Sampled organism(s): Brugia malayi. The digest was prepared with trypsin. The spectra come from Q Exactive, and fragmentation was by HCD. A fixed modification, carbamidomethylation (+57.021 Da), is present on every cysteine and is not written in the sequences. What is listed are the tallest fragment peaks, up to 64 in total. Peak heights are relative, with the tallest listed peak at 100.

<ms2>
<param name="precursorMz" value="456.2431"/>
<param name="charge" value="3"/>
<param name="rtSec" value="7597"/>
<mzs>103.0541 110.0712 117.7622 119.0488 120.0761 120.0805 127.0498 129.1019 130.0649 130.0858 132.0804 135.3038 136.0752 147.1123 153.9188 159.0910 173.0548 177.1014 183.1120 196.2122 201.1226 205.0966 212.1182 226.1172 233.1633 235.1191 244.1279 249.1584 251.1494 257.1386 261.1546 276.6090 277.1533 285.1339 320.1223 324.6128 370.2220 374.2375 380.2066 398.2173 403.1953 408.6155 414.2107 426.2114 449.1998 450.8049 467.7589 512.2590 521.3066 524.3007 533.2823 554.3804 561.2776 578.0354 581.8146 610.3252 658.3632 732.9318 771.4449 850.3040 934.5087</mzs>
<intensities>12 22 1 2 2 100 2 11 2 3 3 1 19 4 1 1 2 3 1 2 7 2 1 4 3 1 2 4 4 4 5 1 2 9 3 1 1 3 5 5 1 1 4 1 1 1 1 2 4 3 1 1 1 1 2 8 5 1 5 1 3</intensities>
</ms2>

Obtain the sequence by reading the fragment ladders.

The precursor, m/z 456.2431 with charge state 3+, has neutral mass 1365.707 Da.

Stepping through the y ions from the C-terminus, beginning from water plus a proton (19.018):
y1 147.1123: +128.0945 = K
y2 261.1546: +114.0423 = N
y3 374.2375: +113.0829 = L/I
y4 521.3066: +147.0691 = F
y5 658.3632: +137.0566 = H
y6 771.4449: +113.0817 = L/I
y7 934.5087: +163.0638 = Y
Gap between the last y ion and the whole peptide (MH+): 432.21 = an unresolved gap

Take a proton (1.007) as the start and read the b series from the N-terminus:
b2 205.0966: +204.0893 = a mass that would fit F + G
b3 320.1223: +115.0257 = D

Given the precursor mass, the b ion at 320.1223 and the y ion at 934.5087 break bonds that are 113.09 apart: L/I

Partial sequence: [204.0893 Da]DLYLHFLNK. Read L as L or I.

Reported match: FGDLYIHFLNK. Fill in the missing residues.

FG weighs 204.090, for the gap of 204.0893.
Calculated mass 1365.708 Da; observed 1365.707 Da.

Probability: 99%
Explained peaks: [(147.11, "y1"), (261.15, "y2"), (374.24, "y3"), (521.31, "y4"), (658.36, "y5"), (771.44, "y6"), (934.51, "y7"), (467.76, "y7^2"), (524.30, "y8^2"), (581.81, "y9^2"), (610.33, "y10^2"), (205.10, "b2"), (320.12, "b3"), (129.10, "y1-H2O"), (130.09, "y1-NH3"), (244.13, "y2-NH3"), (177.10, "a2"), (173.05, "int. GD"), (249.16, "int. LY-CO"), (251.15, "int. IH"), (257.14, "int. HF-CO"), (277.15, "int. LY"), (285.13, "int. HF"), (398.22, "int. IHF"), (414.21, "int. YIH"), (449.20, "int. GDLY"), (512.26, "int. HFLN"), (561.28, "int. YIHF"), (110.07, "H immonium"), (120.08, "F immonium"), (136.08, "Y immonium")]